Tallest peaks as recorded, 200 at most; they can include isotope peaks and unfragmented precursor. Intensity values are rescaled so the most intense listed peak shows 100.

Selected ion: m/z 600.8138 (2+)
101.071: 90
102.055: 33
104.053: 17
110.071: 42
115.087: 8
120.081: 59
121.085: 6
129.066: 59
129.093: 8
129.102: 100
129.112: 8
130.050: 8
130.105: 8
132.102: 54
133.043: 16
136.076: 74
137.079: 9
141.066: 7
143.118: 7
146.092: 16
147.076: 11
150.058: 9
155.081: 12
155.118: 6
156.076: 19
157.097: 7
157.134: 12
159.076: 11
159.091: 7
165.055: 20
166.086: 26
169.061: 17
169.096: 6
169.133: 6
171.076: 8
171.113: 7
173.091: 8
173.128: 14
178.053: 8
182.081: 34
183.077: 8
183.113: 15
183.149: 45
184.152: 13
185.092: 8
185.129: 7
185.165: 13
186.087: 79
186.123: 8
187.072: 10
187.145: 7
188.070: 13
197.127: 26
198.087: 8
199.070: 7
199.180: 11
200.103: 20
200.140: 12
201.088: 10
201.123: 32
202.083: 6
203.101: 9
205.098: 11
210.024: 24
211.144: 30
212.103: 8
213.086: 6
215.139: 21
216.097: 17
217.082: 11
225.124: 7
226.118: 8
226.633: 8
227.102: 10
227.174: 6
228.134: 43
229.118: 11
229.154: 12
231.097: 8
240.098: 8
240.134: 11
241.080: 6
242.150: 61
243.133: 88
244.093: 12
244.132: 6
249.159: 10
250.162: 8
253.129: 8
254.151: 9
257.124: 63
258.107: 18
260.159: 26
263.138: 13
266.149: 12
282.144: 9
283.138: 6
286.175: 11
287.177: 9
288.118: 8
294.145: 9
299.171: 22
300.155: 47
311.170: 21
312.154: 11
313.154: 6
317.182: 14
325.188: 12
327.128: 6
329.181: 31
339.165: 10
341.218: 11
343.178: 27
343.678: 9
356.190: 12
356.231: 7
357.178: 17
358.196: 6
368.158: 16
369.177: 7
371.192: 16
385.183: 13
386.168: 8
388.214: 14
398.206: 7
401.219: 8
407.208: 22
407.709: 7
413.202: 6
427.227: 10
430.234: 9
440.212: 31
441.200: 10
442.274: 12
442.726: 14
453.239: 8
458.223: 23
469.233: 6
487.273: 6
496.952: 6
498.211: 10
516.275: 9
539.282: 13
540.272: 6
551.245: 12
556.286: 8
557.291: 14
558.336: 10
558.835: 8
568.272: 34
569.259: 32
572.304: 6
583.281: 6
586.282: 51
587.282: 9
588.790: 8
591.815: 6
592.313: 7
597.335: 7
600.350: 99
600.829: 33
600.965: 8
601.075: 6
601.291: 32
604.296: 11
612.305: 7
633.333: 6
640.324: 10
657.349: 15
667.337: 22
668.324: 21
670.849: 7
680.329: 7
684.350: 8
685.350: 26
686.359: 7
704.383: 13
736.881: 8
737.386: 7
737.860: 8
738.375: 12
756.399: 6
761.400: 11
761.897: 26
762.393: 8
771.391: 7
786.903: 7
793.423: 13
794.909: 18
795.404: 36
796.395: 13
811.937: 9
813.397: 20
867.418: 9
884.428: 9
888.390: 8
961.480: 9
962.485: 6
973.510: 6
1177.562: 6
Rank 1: QSLEGAVQAGQL
Conf.: firm, 99%
Not ruled out: nothing close
Modifications: none
Chemical formula: C50H85N15O19
Theoretical neutral mass: 1199.6146 Da
Matched intensity: 32%
Bonds covered: 9 of 11
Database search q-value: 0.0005
Source protein: Plectin (PLEC, Q15149)
Precursor neutral mass: 1199.613 Da
Order not shown by the fragments: Q1-S2, G5-A6
Identified fragments: 132.102 -> y1, 260.159 -> y2, 317.182 -> y3, 388.214 -> y4, 516.275 -> y5, 216.097 -> b2, 329.181 -> b3, 458.223 -> b4, 586.282 -> b6, 685.350 -> b7, 242.150 -> y2-H2O, 243.133 -> y2-NH3, 299.171 -> y3-H2O, 300.155 -> y3-NH3, 371.192 -> y4-NH3, 198.087 -> b2-H2O, 199.070 -> b2-NH3, 311.170 -> b3-H2O, 312.154 -> b3-NH3, 440.212 -> b4-H2O, 441.200 -> b4-NH3, 568.272 -> b6-H2O, 569.259 -> b6-NH3, 667.337 -> b7-H2O, 668.324 -> b7-NH3, 795.404 -> b8-H2O, 867.418 -> b9-NH3, 101.071 -> a1, 228.134 -> internal GAV, 240.098 -> internal EGA-H2O, 257.124 -> internal QAG, 258.107 -> internal EGA, 356.190 -> internal GAVQ, 357.178 -> internal EGAV, 385.183 -> internal QAGQ, 102.055 -> immonium E, 587.282 -> b6 isotope, 686.359 -> b7 isotope

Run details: Species: Homo sapiens. Conditions of this sample: material: prefrontal cortex, sarkosyl-insoluble filament extract; clinical group: FTLD-TDP type C; extract: sarkosyl-insoluble, chymotrypsin digest; fraction: 1. Digestion protease: chymotrypsin. Spectra from Q Exactive Plus, fragmentation method HCD.